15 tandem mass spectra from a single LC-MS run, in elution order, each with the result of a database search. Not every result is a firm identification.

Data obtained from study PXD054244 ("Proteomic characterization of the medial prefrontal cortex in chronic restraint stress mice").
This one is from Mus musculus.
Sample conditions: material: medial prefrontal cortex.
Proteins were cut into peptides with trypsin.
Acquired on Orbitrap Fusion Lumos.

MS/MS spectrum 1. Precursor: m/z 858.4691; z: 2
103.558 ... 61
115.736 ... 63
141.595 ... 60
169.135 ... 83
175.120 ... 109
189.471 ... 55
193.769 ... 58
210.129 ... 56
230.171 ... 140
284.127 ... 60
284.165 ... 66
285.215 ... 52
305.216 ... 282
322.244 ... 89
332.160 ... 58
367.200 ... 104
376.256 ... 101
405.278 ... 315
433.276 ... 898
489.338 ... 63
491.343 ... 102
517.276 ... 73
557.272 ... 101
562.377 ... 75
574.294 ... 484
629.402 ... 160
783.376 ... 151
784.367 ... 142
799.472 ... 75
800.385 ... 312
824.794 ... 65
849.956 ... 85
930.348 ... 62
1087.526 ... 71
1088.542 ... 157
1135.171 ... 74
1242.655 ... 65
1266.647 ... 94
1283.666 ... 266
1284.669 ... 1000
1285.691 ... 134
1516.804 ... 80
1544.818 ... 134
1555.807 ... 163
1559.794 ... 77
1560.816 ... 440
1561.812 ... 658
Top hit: [+304.2071]-QPVSTVPEGPASSR
Probability: 0.90
Could also be: none
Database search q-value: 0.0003 | From protein: Apical junction component 1 homolog (Ajm1, A2AJA9)
Annotated peaks: 175.12 (y1 +R), 517.28 (y5), 574.29 (y6 +G), 800.39 (y8 +PE), 1087.53 (y11 +STV), 1283.67 (y13 +PV), 433.28 (b1 +[+304.2071]-Q), 629.40 (b3 +PV), 332.16 (y3-NH3), 557.27 (y6-NH3), 783.38 (y8-NH3), 1266.65 (y13-NH3), 799.47 (b5-H2O), 405.28 (a1), 849.96 (p-NH3++), 284.13 (int PEG), 305.22 (cleaved tag)

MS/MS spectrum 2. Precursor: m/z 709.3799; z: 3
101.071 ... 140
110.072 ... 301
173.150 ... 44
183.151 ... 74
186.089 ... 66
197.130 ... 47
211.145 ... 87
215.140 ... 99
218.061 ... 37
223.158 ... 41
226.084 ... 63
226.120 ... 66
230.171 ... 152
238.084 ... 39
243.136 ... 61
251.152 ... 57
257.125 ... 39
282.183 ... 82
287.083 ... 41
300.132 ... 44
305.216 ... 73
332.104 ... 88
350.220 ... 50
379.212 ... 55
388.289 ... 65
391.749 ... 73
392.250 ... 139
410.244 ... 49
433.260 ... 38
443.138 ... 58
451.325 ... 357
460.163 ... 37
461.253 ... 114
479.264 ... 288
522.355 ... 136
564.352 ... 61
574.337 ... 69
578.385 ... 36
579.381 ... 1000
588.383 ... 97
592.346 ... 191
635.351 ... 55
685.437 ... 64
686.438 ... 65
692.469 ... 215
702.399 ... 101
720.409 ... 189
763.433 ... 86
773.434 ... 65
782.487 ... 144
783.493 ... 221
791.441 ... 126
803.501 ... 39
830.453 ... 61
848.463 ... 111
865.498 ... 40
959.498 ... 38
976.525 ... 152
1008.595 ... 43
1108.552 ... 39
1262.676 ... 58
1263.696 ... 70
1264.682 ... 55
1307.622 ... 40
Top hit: [+304.2071]-SAATQMAPPSGPPATAPGGR
Probability: 0.60
Could also be: anything else (0.40)
Annotated peaks: 392.25 (b1 +[+304.2071]-S), 763.43 (b5), 101.07 (Imm-Q), 305.22 (cleaved tag)

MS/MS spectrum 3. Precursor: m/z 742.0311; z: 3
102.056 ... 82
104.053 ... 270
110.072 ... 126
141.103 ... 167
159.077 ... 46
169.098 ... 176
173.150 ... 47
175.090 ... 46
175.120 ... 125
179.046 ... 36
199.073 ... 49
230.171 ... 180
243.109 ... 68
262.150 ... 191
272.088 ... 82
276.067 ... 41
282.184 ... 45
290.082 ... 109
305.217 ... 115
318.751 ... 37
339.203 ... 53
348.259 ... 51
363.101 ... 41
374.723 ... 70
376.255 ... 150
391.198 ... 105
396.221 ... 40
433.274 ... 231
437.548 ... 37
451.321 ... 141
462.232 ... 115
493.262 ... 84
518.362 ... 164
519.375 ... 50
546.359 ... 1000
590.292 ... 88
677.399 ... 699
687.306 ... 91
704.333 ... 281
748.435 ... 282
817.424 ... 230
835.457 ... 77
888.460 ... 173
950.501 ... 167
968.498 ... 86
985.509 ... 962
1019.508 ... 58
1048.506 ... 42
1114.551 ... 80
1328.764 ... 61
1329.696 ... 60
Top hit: [+304.2071]-AGIMASDC[+57.0215]EPALNQAESR
Probability: 0.99
Could also be: none
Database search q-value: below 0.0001 | From protein: Neurochondrin (Ncdn, Q9Z0E0)
Annotated peaks: 175.12 (y1 +R), 262.15 (y2 +S), 391.20 (y3 +E), 462.23 (y4 +A), 590.29 (y5 +Q), 704.33 (y6 +N), 817.42 (y7 +L), 888.46 (y8 +A), 985.51 (y9 +P), 493.26 (y9++), 1114.55 (y10 +E), 376.26 (b1 +[+304.2071]-A), 433.27 (b2 +G), 546.36 (b3 +I), 677.40 (b4 +M), 748.44 (b5 +A), 835.46 (b6 +S), 950.50 (b7 +D), 687.31 (y6-NH3), 968.50 (y9-NH3), 348.26 (a1), 518.36 (a3), 141.10 (int PA-CO), 159.08 (int AS), 169.10 (int PA), 243.11 (int NQ), 276.07 (int DC[+57.0215]), 282.18 (int PAL), 290.08 (int C[+57.0215]E), 363.10 (int SDC[+57.0215]), 102.06 (Imm-E), 104.05 (Imm-M), 305.22 (cleaved tag)

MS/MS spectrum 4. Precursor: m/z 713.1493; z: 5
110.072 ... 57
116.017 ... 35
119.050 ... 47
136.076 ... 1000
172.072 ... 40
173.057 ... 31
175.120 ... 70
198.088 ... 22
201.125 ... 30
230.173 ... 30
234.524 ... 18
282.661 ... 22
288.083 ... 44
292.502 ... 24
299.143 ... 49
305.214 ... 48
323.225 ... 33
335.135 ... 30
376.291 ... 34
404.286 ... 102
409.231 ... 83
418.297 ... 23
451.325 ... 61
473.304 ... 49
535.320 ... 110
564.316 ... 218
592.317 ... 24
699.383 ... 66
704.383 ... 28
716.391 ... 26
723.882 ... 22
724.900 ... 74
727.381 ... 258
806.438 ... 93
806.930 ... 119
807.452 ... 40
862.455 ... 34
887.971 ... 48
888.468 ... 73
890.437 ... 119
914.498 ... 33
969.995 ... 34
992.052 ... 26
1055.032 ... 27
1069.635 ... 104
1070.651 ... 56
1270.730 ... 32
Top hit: [+304.2071]-VC[+57.0215]YYYDGDIGNYYYGQGHPMK[+304.2071]PHR
Probability: 0.90
Could also be: none
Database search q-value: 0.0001 | From protein: Histone deacetylase 2 (Hdac2, P70288)
Annotated peaks: 175.12 (y1 +R), 409.23 (y3 +PH), 1069.64 (y6 +PMK[+304.2071]), 535.32 (y6++), 724.90 (y10++), 806.44 (y11++ +Y), 887.97 (y12++ +Y), 592.32 (y12+++), 1055.03 (y15++ +GNY), 404.29 (b1 +[+304.2071]-V), 564.32 (b2 +C[+57.0215]), 727.38 (b3 +Y), 890.44 (b4 +Y), 716.39 (y10-NH3++), 376.29 (a1), 699.38 (a3), 862.46 (a4), 172.07 (int GN), 173.06 (int DG), 288.08 (int DGD), 335.14 (int GNY), 110.07 (Imm-H), 136.08 (Imm-Y), 305.21 (cleaved tag), 888.47 (y12++ 13C)

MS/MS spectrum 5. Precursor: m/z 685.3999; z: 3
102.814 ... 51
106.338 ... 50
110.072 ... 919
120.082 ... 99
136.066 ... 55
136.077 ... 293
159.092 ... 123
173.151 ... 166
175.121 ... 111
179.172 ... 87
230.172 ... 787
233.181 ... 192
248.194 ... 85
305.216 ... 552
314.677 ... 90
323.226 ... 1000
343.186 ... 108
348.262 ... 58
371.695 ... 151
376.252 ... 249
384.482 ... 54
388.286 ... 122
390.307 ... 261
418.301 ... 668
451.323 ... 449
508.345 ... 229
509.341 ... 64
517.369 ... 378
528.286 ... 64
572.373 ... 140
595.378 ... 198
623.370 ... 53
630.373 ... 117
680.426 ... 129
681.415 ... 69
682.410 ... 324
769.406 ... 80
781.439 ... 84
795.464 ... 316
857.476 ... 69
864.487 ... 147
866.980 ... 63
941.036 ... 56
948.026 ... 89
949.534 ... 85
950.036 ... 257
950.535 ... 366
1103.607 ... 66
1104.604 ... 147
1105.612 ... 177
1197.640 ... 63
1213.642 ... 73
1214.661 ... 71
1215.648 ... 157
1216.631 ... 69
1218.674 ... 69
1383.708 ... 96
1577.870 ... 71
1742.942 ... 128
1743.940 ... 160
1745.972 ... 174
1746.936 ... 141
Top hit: [+304.2071]-LVDYYRTTSISK[+304.2071]
Probability: 0.85
Could also be: anything else (0.15)
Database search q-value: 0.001 | From protein: GRB2-related adaptor protein 2 (Grap2, O89100)
Annotated peaks: 451.32 (y1 +K[+304.2071]), 630.37 (y8++), 418.30 (b1 +[+304.2071]-L), 517.37 (b2 +V), 795.46 (b4 +DY), 390.31 (a1), 136.08 (Imm-Y), 305.22 (cleaved tag)

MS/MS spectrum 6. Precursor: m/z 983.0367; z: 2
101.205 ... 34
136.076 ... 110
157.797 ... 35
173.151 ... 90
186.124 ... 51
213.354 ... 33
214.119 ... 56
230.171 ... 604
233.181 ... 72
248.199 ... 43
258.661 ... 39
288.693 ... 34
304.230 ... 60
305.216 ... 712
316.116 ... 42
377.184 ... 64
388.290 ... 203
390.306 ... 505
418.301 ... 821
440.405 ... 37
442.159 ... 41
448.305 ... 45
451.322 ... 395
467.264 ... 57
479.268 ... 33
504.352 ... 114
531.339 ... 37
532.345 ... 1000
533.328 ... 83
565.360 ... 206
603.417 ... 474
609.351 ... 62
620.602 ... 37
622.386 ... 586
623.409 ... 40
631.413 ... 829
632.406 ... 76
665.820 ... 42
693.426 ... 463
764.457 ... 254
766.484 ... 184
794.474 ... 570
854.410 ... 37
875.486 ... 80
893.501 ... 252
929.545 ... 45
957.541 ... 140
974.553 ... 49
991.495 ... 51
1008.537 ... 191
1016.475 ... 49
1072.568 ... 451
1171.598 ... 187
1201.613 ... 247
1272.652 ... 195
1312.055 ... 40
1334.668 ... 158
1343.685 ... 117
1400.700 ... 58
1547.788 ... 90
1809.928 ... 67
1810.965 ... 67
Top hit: [+304.2071]-INVYYNEAAGNK[+304.2071] picked at isotope +1
Probability: 0.90
Could also be: none
Annotated peaks: 451.32 (y1 +K[+304.2071]), 565.36 (y2 +N), 622.39 (y3 +G), 693.43 (y4 +A), 764.46 (y5 +A), 893.50 (y6 +E), 418.30 (b1 +[+304.2071]-I), 532.35 (b2 +N), 631.41 (b3 +V), 794.47 (b4 +Y), 957.54 (b5 +Y), 875.49 (y6-H2O), 390.31 (a1), 504.35 (a2), 603.42 (a3), 766.48 (a4), 929.55 (a5), 186.12 (int NV-CO), 214.12 (int NV), 377.18 (int NVY), 136.08 (Imm-Y), 305.22 (cleaved tag)

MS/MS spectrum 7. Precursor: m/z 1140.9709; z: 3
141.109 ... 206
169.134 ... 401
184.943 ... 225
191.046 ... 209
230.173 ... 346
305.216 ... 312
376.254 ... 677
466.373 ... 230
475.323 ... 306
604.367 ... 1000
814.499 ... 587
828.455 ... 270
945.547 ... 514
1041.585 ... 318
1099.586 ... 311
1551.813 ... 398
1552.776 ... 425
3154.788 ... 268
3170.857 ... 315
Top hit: [+304.2071]-AVEPLMPVAQPK[+304.2071]PSGPNPGVEATLQER
Probability: 0.60
Could also be: anything else (0.40)
Annotated peaks: 1099.59 (y10), 376.25 (b1 +[+304.2071]-A), 475.32 (b2 +V), 604.37 (b3 +E), 814.50 (b5 +PL), 945.55 (b6 +M), 305.22 (cleaved tag)

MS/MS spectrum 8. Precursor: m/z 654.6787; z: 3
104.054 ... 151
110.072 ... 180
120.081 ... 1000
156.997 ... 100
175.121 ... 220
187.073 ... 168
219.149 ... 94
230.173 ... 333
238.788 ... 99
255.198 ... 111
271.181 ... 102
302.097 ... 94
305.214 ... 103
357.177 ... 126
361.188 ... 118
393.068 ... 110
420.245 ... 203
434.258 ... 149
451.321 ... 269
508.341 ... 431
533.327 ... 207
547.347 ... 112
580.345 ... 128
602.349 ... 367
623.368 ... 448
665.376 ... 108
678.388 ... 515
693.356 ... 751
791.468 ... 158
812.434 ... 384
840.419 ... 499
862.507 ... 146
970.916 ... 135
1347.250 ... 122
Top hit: [+304.2071]-DLC[+57.0215]FVGEDVDGK[+304.2071]
Probability: 0.99
Could also be: none
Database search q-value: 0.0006 | From protein: CTP synthase 2 (Ctps2, P70303)
Annotated peaks: 451.32 (y1 +K[+304.2071]), 508.34 (y2 +G), 623.37 (y3 +D), 420.25 (b1 +[+304.2071]-D), 533.33 (b2 +L), 693.36 (b3 +C[+57.0215]), 840.42 (b4 +F), 812.43 (a4), 187.07 (int GE), 302.10 (int GED), 120.08 (Imm-F), 305.21 (cleaved tag)

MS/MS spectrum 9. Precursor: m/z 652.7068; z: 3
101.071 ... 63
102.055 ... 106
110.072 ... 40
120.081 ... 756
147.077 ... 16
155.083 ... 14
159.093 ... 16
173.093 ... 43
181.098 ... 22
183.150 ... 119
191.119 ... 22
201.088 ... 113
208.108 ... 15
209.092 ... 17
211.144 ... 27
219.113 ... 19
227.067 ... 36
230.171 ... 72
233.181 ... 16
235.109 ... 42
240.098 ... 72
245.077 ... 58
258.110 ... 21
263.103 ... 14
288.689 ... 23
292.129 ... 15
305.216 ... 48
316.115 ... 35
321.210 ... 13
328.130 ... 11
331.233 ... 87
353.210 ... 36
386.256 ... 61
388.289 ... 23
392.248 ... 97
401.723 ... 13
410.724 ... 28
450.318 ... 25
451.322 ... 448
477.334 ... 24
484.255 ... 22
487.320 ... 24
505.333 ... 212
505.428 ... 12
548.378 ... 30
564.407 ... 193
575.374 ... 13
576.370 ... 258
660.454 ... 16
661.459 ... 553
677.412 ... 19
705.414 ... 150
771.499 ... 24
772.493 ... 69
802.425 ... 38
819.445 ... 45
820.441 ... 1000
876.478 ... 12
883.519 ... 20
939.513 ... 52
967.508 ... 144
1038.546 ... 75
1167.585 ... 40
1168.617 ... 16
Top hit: [+304.2071]-SLAEDFAEQPIK[+304.2071]
Probability: 0.99
Could also be: none
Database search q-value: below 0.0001 | From protein: Hypoxia up-regulated protein 1 (Hyou1, Q9JKR6)
Annotated peaks: 451.32 (y1 +K[+304.2071]), 564.41 (y2 +I), 661.46 (y3 +P), 331.23 (y3++), 392.25 (b1 +[+304.2071]-S), 505.33 (b2 +L), 576.37 (b3 +A), 705.41 (b4 +E), 820.44 (b5 +D), 967.51 (b6 +F), 1038.55 (b7 +A), 1167.59 (b8 +E), 772.49 (y4-NH3), 487.32 (b2-H2O), 802.43 (b5-H2O), 477.33 (a2), 548.38 (a3), 939.51 (a6), 173.09 (int AE-CO), 183.15 (int PI-CO), 191.12 (int FA-CO), 201.09 (int AE), 211.14 (int PI), 219.11 (int FA), 227.07 (int ED-H2O), 235.11 (int DF-CO), 240.10 (int EQ-H2O), 245.08 (int ED), 258.11 (int EQ), 263.10 (int DF), 316.12 (int AED), 101.07 (Imm-Q), 102.06 (Imm-E), 120.08 (Imm-F), 305.22 (cleaved tag)

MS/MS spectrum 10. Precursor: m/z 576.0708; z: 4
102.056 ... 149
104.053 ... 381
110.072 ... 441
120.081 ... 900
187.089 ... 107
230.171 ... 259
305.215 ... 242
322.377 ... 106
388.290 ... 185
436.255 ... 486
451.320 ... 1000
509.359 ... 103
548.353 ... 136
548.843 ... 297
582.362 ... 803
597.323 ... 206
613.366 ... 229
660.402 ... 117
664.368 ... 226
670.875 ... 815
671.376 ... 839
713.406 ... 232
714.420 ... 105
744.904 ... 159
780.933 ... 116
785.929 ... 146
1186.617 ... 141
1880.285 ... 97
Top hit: [+304.2071]-MLDK[+304.2071]EDFTMMK[+304.2071]
Probability: 0.99
Could also be: none
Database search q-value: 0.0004 | From protein: Glycogen [starch] synthase, muscle (Gys1, Q9Z1E4)
Annotated peaks: 451.32 (y1 +K[+304.2071]), 582.36 (y2 +M), 713.41 (y3 +M), 436.26 (b1 +[+304.2071]-M), 664.37 (b3 +LD), 548.84 (b4++ +K[+304.2071]), 613.37 (b5++ +E), 670.88 (b6++ +D), 785.93 (b8-H2O++), 102.06 (Imm-E), 104.05 (Imm-M), 120.08 (Imm-F), 305.22 (cleaved tag), 671.38 (b6++ 13C)

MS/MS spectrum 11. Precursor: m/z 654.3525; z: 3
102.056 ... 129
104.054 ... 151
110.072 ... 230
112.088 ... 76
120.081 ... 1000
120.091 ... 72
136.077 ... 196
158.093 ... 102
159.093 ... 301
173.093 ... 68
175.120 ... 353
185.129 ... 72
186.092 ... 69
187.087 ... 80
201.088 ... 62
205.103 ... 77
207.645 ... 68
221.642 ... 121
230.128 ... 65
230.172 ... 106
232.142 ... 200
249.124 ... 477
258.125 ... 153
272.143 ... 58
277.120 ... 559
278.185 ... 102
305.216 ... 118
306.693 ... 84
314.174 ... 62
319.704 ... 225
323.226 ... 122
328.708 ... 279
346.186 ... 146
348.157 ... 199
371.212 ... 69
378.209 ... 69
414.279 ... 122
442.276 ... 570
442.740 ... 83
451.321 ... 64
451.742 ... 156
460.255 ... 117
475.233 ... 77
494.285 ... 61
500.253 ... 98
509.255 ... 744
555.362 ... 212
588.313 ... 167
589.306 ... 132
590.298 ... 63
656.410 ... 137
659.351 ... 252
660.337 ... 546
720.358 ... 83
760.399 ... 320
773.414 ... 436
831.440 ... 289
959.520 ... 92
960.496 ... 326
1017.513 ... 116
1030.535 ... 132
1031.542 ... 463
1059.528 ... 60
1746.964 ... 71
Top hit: [+304.2071]-HLTVQM[+15.9949]MAYDK[+304.2071]
Probability: 0.15
Could also be: [+304.2071]-HLTVQMM[+15.9949]AYDK[+304.2071] (0.10); anything else (0.75)
The site of the modification is ambiguous.
Annotated peaks under the best match: 451.32 (y1 +K[+304.2071]), 760.40 (y10++), 442.28 (b1 +[+304.2071]-H), 221.64 (b1++), 555.36 (b2 +L), 278.19 (b2++), 656.41 (b3 +T), 328.71 (b3++), 319.70 (b3-H2O++), 414.28 (a1), 104.05 (Imm-M), 110.07 (Imm-H), 136.08 (Imm-Y), 305.22 (cleaved tag)
Probably mixed in: [+304.2071]-HLTMDDLATALEGNR (3+), giving 175.12 (y1), 346.19 (y3), 588.31 (y5), 659.35 (y6), 831.44 (y8), 1017.51 (b6)

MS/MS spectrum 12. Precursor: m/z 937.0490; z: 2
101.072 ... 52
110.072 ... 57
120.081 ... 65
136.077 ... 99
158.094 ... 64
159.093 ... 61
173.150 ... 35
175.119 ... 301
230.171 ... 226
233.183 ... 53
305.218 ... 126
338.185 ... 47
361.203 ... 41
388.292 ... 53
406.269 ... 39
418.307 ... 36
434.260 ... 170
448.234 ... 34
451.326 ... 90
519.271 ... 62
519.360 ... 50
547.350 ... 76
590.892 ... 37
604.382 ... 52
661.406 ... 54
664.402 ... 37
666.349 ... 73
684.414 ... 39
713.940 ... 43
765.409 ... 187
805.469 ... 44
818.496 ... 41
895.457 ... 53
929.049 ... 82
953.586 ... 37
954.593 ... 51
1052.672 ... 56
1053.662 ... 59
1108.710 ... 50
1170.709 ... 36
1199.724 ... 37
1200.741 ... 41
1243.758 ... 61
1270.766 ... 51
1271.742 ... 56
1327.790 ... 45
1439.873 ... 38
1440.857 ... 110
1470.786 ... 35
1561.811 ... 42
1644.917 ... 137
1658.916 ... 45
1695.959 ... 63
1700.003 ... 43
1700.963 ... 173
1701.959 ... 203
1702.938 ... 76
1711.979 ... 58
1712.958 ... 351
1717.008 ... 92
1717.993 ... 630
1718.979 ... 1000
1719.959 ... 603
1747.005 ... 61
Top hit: [+304.2071]-ELK[+304.2071]EVFASWR
Probability: 0.99
Could also be: none
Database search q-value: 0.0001
Annotated peaks: 175.12 (y1 +R), 361.20 (y2 +W), 448.23 (y3 +S), 519.27 (y4 +A), 666.35 (y5 +F), 765.41 (y6 +V), 434.26 (b1 +[+304.2071]-E), 547.35 (b2 +L), 1108.71 (b4 +K[+304.2071]E), 604.38 (b5++ +V), 158.09 (y1-NH3), 406.27 (a1), 519.36 (a2), 120.08 (Imm-F), 159.09 (Imm-W), 305.22 (cleaved tag)

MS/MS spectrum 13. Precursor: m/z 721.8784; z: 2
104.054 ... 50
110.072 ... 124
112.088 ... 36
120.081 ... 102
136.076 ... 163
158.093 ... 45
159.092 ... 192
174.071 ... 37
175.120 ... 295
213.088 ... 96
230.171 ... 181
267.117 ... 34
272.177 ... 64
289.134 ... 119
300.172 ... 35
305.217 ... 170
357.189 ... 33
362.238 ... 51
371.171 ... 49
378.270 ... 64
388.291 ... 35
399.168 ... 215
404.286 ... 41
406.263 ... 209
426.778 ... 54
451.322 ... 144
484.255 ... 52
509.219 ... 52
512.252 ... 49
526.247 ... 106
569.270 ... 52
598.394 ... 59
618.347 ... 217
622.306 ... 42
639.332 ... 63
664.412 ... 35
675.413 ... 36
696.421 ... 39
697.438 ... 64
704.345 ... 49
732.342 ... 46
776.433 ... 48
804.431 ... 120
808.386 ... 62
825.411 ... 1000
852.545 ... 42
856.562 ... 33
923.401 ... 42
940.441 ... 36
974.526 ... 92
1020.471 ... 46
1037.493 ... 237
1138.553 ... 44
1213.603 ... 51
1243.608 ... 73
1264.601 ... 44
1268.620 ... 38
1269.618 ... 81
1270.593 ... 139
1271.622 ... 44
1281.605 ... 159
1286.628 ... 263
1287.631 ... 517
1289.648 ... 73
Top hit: [+304.2071]-TPDWLGYMR
Probability: 0.99
Could also be: none
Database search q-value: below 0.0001
Annotated peaks: 175.12 (y1 +R), 526.25 (y4 +GYM), 639.33 (y5 +L), 825.41 (y6 +W), 940.44 (y7 +D), 1037.49 (y8 +P), 406.26 (b1 +[+304.2071]-T), 618.35 (b3 +PD), 804.43 (b4 +W), 974.53 (b6 +LG), 158.09 (y1-NH3), 289.13 (y2-NH3), 509.22 (y4-NH3), 622.31 (y5-NH3), 808.39 (y6-NH3), 1020.47 (y8-NH3), 378.27 (a1), 776.43 (a4), 213.09 (int PD), 272.18 (int WL-CO), 300.17 (int WL), 399.17 (int PDW), 512.25 (int PDWL), 732.34 (int PDWLGY), 104.05 (Imm-M), 112.09 (Imm-R-NH3), 136.08 (Imm-Y), 159.09 (Imm-W), 305.22 (cleaved tag)

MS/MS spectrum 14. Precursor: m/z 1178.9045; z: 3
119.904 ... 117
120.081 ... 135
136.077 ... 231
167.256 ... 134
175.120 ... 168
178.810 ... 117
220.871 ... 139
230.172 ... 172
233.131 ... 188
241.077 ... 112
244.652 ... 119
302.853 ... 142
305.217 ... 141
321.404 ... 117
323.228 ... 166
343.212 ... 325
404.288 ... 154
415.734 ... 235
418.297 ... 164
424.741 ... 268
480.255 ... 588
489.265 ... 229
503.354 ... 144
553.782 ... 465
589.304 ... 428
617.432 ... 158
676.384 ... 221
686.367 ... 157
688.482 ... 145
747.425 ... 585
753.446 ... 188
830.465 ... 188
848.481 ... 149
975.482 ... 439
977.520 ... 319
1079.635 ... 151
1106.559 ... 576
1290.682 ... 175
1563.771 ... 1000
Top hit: [+304.2071]-IEEATEEALGTYTC[+57.0215]VPYNTLGTMGQSAPAR
Probability: 0.90
Could also be: none
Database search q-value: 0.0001 | From protein: Protein turtle homolog B (Igsf9b, E9PZ19)
Annotated peaks: 175.12 (y1 +R), 343.21 (y3 +PA), 686.37 (y7), 975.48 (y10 +GTM), 1563.77 (y15), 418.30 (b1 +[+304.2071]-I), 676.38 (b3 +EE), 747.43 (b4 +A), 848.48 (b5 +T), 977.52 (b6 +E), 1106.56 (b7 +E), 1290.68 (b9 +AL), 830.47 (b5-H2O), 589.30 (int PYNTL), 136.08 (Imm-Y), 305.22 (cleaved tag)

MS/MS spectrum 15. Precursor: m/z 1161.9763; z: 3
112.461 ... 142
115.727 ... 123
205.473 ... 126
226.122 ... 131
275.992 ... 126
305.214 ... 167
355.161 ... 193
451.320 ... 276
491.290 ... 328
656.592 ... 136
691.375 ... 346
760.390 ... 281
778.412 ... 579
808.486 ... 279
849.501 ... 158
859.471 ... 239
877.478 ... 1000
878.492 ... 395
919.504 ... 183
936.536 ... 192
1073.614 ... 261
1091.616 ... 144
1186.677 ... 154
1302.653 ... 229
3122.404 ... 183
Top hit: [+304.2071]-WAESVPQEAPGLSNTSLIILHQLEDK[+304.2071]
Probability: 0.90
Could also be: none
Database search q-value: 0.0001 | From protein: Nuclear pore complex protein Nup133 (Nup133, Q8R0G9)
Annotated peaks: 451.32 (y1 +K[+304.2071]), 808.49 (y4 +LED), 936.54 (y5 +Q), 1186.68 (y7 +LH), 1091.62 (y17++), 491.29 (b1 +[+304.2071]-W), 691.38 (b3 +AE), 778.41 (b4 +S), 877.48 (b5 +V), 1302.65 (b9), 919.50 (y5-NH3), 760.39 (b4-H2O), 859.47 (b5-H2O), 355.16 (int PQE), 305.21 (cleaved tag)